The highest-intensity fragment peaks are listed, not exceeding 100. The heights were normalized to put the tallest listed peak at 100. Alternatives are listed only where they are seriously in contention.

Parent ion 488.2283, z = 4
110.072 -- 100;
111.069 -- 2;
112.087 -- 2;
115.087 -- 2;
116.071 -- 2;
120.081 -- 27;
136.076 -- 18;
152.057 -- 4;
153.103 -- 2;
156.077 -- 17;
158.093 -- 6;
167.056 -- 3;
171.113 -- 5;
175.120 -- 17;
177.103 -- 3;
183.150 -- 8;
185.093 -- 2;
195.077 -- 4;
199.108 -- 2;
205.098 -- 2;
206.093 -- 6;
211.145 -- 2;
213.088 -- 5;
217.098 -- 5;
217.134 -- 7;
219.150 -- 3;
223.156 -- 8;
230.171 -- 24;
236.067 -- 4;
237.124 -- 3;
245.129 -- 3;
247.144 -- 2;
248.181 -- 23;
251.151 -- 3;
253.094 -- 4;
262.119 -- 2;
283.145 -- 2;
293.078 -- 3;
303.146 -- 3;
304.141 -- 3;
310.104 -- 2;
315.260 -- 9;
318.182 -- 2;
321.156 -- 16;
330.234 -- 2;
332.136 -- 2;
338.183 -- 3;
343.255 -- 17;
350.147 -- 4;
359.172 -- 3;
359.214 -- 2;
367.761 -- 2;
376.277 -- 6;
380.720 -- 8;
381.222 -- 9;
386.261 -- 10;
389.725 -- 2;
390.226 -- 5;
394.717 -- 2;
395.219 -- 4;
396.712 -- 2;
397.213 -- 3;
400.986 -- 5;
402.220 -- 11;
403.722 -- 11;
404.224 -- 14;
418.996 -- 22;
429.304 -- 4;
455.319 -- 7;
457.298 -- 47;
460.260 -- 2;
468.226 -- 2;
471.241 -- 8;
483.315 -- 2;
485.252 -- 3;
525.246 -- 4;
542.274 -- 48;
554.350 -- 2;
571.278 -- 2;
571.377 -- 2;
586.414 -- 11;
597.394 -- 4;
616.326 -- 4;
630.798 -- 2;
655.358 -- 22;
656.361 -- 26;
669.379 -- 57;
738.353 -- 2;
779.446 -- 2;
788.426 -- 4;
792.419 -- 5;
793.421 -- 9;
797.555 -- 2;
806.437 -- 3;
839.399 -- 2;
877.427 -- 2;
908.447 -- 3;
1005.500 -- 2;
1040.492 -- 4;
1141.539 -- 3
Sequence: no confident match

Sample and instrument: The sample under study is from Mus musculus. Recorded for this sample: strain: C57BL/6J; material: pancreatic islets.